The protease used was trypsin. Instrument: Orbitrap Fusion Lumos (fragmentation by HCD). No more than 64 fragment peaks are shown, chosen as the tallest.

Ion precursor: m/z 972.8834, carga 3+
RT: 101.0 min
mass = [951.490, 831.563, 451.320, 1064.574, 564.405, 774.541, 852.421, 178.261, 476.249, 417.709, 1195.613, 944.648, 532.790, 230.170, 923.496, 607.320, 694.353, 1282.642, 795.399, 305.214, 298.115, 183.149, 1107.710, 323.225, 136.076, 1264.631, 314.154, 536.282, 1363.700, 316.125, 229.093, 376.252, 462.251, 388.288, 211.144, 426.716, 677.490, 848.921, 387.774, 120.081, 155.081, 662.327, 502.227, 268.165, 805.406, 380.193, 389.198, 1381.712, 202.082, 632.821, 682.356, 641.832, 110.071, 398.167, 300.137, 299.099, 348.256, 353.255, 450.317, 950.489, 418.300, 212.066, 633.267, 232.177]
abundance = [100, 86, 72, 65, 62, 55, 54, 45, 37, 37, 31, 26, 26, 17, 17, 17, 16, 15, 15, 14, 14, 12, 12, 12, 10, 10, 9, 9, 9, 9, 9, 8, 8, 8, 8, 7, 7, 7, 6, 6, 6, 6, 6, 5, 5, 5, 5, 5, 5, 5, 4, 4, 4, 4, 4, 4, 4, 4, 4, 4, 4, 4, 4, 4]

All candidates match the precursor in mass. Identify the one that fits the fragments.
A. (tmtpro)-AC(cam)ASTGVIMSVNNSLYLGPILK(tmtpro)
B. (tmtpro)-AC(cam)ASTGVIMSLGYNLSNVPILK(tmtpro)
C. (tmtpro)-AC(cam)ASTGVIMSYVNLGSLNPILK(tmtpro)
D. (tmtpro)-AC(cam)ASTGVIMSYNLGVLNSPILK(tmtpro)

A
The counts of b and y ions that match are 19 for A, 15 for B, 15 for C and 15 for D.

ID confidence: secure
Peak assignments: 136.076 (immonium Y); 155.081 (int. GP); 183.149 (int. PI-CO); 202.082 (int. NS); 211.144 (int. PI); 229.093 (int. NN); 268.165 (int. LGP); 298.115 (int. NNS-H2O); 305.214 (cleaved tag); 316.125 (int. NNS); 348.256 (a1); 376.252 (b1); 387.774 (y4^2); 451.320 (y1); 536.282 (b2); 564.405 (y2); 607.320 (b3); 677.490 (y3); 694.353 (b4); 774.541 (y4); 795.399 (b5); 831.563 (y5); 852.421 (b6); 923.496 (a7); 944.648 (y6); 951.490 (b7); 1064.574 (b8); 1107.710 (y7); 1195.613 (b9); 1264.631 (b10-H2O); 1282.642 (b10); 1363.700 (b11-H2O); 1381.712 (b11)